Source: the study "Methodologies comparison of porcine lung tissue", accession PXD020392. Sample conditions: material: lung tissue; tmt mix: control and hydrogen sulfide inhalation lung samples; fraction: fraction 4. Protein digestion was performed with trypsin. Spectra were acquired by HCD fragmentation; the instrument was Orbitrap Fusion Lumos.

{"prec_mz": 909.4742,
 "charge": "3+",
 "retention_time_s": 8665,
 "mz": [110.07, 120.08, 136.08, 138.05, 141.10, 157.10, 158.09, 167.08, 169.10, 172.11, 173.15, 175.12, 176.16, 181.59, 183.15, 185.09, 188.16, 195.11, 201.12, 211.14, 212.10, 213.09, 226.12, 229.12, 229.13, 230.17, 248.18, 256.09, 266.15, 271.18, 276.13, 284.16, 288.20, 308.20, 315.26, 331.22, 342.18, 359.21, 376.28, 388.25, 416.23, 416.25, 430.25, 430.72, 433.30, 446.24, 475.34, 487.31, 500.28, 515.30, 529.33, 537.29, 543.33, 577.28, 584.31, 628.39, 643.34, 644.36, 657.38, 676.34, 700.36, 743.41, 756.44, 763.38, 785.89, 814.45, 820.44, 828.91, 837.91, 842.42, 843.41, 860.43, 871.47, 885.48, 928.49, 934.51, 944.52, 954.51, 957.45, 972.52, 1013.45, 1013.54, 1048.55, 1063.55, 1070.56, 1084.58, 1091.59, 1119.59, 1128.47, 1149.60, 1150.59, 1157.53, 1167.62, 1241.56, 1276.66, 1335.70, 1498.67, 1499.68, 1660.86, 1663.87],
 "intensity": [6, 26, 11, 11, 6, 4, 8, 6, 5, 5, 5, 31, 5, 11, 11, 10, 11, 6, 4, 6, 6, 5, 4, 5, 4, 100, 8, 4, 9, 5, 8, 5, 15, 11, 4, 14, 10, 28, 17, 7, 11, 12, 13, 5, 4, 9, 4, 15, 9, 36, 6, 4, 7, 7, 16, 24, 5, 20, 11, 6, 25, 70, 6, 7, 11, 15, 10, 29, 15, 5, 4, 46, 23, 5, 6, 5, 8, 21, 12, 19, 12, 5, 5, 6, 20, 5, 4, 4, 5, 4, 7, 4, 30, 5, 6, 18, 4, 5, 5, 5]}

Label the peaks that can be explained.
175.12: y1 +R | 446.24: y4 +SPS | 577.28: y5 +M | 676.34: y6 +V | 763.38: y7 +S | 860.43: y8 +P | 430.72: y8²⁺ | 1070.56: y10 +PL | 1167.62: y11 +P | 584.31: y11²⁺ | 1335.70: y13 +PA | 359.21: b1 +(tmt)-E | 416.23: b2 +G | 515.30: b3 +V | 628.39: b4 +I | 743.41: b5 +D | 814.45: b6 +A | 871.47: b7 +G | 972.52: b8 +T | 1119.59: b9 +F | 158.09: y1-NH3 | 342.18: y3-NH3 | 842.42: y8-H2O | 843.41: y8-NH3 | 1149.60: y11-H2O | 1150.59: y11-NH3 | 954.51: b8-H2O | 331.22: a1 | 487.31: a3 | 944.52: a8 | 1091.59: a9 | 141.10: int PA-CO | 157.10: int GV | 167.08: int SP-H2O | 169.10: int PA | 183.15: int PL-CO | 185.09: int SP | 195.11: int PP | 201.12: int ID-CO | 211.14: int PL | 229.12: int ID | 266.15: int PAP | 276.13: int FQ | 284.16: int PSV | 308.20: int PPL | 120.08: immonium F | 230.17: whole tag

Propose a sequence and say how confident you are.
(tmt)-EGVIDAGTFQGSPAPPLPSVMSPSR
Probability: 0.99
Further peaks fit a co-eluting peptide: (tmt)-EAINVEQAFQTIAR (2+), giving 430.25: b2 | 543.33: b3 | 657.38: b4 | 756.44: b5 | 885.48: b6 | 934.51: y8 | 1013.54: b7 | 1063.55: y9 | 1084.58: b8 | 1276.66: y11